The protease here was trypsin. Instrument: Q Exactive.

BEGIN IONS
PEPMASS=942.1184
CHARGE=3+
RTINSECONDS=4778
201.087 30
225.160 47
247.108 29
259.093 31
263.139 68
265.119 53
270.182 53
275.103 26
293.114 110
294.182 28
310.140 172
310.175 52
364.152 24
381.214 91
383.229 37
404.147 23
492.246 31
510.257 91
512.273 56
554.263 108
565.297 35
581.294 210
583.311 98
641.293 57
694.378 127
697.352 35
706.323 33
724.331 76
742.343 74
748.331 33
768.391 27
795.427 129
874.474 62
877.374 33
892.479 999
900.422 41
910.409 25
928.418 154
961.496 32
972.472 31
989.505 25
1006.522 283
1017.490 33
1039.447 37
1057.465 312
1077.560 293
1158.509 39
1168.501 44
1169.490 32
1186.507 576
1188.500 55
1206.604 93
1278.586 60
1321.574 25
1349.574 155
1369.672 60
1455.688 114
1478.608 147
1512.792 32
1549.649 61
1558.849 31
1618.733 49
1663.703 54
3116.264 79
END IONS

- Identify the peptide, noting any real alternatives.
    GLVPPDPFSTWEEYEANPTLAEAYK, confident

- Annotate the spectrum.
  {"310.175": "y2", "381.214": "y3", "510.257": "y4", "581.294": "y5", "694.378": "y6", "795.427": "y7", "892.479": "y8", "1006.522": "y9", "1077.560": "y10", "1206.604": "y11", "1369.672": "y12", "270.182": "b3", "1455.688": "b13", "1618.733": "b14", "492.246": "y4-H2O", "874.474": "y8-H2O", "989.505": "y9-NH3", "201.087": "internal EA", "259.093": "internal EE", "265.119": "internal EY-CO", "275.103": "internal EY-H2O", "293.114": "internal EY", "294.182": "internal VPP", "310.140": "internal PPD", "364.152": "internal YEA", "383.229": "internal PTLA", "512.273": "internal PTLAE", "554.263": "internal PPDPF", "583.311": "internal PTLAEA", "641.293": "internal PPDPFS", "748.331": "internal PFSTWE"}

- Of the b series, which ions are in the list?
  b3, b13 and b14.

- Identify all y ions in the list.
  y2, y3, y4, y5, y6, y7, y8, y9, y10, y11 and y12.